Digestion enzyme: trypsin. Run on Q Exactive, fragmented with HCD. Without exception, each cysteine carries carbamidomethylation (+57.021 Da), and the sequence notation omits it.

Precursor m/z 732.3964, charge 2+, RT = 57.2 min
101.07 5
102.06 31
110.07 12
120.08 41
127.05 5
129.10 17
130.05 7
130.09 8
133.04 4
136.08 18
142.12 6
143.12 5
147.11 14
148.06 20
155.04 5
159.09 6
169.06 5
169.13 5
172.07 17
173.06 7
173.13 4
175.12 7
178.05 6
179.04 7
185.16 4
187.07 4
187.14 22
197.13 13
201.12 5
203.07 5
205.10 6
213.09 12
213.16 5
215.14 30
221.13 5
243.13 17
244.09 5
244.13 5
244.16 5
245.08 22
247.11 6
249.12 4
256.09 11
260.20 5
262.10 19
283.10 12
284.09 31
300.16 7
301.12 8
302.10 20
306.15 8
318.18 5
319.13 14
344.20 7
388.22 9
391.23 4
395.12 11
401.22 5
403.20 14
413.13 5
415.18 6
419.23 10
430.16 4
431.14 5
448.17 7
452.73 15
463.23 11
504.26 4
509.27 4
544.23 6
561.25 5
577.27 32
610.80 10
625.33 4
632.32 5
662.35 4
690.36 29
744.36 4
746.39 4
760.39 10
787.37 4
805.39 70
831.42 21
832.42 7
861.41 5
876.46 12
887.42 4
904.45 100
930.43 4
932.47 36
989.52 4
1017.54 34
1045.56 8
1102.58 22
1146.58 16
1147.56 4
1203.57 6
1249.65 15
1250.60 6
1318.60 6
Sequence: LTFGLTAQQDEIK 99%
Modifications: none
Molecular formula: C65H106N16O22
Matched intensity: 28%
Bonds covered: 9 of 12
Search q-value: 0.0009
Order not fixed by the main ion series: L1-T2, D10-E11
Peak identities: immonium Q at 101.07 | immonium E at 102.06 | immonium F at 120.08 | y1-H2O at 129.10 | y1-NH3 at 130.09 | y1 at 147.11 | a2 at 187.14 | b2-H2O at 197.13 | b2 at 215.14 | y2 at 260.20 | internal TFG at 306.15 | internal FGL at 318.18 | b3-H2O at 344.20 | b4-H2O at 401.22 | b4 at 419.23 | y4 at 504.26 | y11++ at 625.33 | y6 at 760.39 | y7 at 831.42 | y8 at 932.47 | y9 at 1045.56 | y10 at 1102.58 | y11 at 1249.65